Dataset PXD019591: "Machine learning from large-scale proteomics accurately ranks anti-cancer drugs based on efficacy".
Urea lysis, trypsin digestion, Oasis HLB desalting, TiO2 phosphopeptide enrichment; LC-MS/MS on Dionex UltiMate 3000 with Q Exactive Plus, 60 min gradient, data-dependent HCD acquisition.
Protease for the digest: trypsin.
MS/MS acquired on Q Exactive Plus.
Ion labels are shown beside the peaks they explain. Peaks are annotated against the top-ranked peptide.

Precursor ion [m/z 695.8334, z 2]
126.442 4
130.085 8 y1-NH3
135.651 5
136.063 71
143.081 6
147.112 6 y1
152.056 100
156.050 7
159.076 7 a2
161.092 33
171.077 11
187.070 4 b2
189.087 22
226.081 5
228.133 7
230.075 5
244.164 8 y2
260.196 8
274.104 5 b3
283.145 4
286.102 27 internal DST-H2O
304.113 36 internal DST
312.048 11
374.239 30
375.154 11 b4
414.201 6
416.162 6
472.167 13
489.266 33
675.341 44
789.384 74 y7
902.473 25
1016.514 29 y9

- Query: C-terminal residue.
  Lysine, symbol K.

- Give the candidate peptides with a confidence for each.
  - ADSTVQLAPS(+79.97)PPK (confidence 99%)

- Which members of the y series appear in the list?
  y1, y2, y7 and y9.

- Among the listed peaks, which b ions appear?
  b2, b3 and b4.

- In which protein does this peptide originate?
  Protein piccolo (PCLO, Q9Y6V0), residues 3606 to 3618.

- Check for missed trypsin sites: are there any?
  None present.